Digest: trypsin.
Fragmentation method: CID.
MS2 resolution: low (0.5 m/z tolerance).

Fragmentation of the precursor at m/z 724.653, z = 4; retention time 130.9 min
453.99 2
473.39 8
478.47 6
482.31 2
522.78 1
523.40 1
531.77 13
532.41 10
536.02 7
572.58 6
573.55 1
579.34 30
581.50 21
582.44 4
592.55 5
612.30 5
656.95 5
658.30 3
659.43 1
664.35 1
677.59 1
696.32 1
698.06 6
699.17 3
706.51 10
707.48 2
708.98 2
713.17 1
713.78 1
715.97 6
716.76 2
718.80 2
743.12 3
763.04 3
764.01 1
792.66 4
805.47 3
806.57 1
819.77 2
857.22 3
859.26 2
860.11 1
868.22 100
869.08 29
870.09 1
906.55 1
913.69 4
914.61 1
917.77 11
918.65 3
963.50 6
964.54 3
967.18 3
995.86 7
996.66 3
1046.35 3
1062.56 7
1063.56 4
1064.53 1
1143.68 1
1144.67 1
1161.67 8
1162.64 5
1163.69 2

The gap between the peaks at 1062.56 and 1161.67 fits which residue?
The gap comes to 99.11. The residue that fits is valine (V), residue mass 99.07.

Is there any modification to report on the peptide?
Yes, the peptide bears a TMT 6/10/11-plex tag on the N-terminus and a TMT 6/10/11-plex tag on K23.

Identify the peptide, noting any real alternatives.
(tmt)-GEELFTGVVPILVELDGDVNGHK(tmt), probability 99%

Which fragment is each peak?
531.77 = b8++; 579.34 = y14+++; 581.50 = b9++; 658.30 = b4; 659.43 = b4 13C; 706.51 = y11++; 743.12 = b12++; 763.04 = y12++; 792.66 = b13++; 805.47 = b5; 806.57 = b5 13C; 857.22 = b14++; 868.22 = y14++; 913.69 = b15++; 917.77 = y15++; 963.50 = b7; 964.54 = b7 13C; 967.18 = y16++; 995.86 = y17++; 1046.35 = y18++; 1062.56 = b8; 1063.56 = b8 13C; 1161.67 = b9; 1162.64 = b9 13C

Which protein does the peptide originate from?
Green fluorescent protein (GFP, P42212, Aequorea victoria), residues 4 to 26.

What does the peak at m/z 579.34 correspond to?
m/z 579.34 is assigned as y14+++, that is, the last 14 residues (PILVELDGDVNGHK), charge 3+.